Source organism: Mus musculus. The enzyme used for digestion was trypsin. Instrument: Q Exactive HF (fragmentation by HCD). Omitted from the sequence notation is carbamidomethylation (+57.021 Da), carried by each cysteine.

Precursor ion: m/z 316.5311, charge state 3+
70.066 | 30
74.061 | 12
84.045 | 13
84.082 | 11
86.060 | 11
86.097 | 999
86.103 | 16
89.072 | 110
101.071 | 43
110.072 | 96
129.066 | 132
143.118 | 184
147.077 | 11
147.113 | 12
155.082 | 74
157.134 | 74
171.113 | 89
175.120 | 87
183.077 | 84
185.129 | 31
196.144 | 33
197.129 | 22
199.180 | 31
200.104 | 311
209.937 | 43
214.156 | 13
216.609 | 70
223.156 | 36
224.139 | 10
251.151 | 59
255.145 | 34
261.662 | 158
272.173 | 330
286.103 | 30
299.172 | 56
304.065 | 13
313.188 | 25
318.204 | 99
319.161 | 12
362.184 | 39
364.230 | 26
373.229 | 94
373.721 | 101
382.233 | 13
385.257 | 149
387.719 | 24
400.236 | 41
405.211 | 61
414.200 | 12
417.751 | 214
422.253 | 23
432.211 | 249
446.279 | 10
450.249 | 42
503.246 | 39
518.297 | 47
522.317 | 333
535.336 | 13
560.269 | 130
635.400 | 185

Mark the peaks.
70.066: Imm-P, 84.045: Imm-Q-NH3, 86.097: Imm-L/I, 101.071: Imm-Q, 110.072: Imm-H, 157.134: a(2), 175.120: y(1), 185.129: b(2), 200.104: int. AQ, 223.156: int. IH-CO, 251.151: int. IH, 255.145: y(2)-NH3, 261.662: y(4)++, 272.173: y(2), 313.188: b(3), 318.204: y(5)++, 373.721: y(6)-NH3++, 382.233: y(6)++, 385.257: y(3), 417.751: y(7)++, 450.249: int. AQIH, 522.317: y(4), 635.400: y(5)

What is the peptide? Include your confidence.
LAQIHIPR
Assignment confidence: confident

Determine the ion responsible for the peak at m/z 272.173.
The ion y(2) gives the peak at m/z 272.173; it corresponds to the last 2 residues (PR), charge 1+.